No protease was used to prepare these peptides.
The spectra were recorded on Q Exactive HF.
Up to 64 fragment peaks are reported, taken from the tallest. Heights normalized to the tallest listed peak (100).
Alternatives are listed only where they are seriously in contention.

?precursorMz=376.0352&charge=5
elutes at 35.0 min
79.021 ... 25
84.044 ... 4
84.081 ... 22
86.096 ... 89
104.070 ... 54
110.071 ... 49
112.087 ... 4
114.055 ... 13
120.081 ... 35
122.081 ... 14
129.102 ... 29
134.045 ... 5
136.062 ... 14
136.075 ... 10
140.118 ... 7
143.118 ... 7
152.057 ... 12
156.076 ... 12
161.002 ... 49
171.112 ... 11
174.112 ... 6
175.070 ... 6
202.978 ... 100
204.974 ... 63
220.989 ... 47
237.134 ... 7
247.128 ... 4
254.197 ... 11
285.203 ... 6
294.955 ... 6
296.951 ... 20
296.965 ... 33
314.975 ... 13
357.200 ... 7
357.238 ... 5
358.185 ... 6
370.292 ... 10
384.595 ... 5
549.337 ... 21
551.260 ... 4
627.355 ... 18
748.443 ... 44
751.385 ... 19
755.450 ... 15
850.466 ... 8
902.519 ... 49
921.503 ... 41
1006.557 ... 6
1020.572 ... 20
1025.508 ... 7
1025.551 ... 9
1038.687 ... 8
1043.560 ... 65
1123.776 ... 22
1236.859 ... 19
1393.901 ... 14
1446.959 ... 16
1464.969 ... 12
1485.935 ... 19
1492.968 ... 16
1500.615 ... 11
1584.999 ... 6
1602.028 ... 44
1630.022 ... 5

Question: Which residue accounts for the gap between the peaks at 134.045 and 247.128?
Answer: A gap of 113.083 fits leucine or isoleucine (L/I), residue mass 113.084.

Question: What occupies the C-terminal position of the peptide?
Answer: Aspartate, symbol D.

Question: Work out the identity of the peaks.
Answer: y1 +D = 134.045, y2 +I = 247.128, b2 +RK = 285.203, b8 = 1038.687, b9^3 +I = 384.595, b11 +LE = 1393.901, b12 +V = 1492.968, b13 +H = 1630.022, a3 = 370.292, a12 = 1464.969, a13 = 1602.028, immonium E-H2O = 84.044, immonium K-NH3 = 84.081, immonium L/I = 86.096, immonium H = 110.071, immonium R-NH3 = 112.087

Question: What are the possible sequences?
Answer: RKIVREKKILEVHID
Posterior probability: 99%

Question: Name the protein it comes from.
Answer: DnaJ homolog subfamily A member 1 (DNAJA1, P31689, Homo sapiens), residues 199 to 213.

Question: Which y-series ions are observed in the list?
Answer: y1 and y2.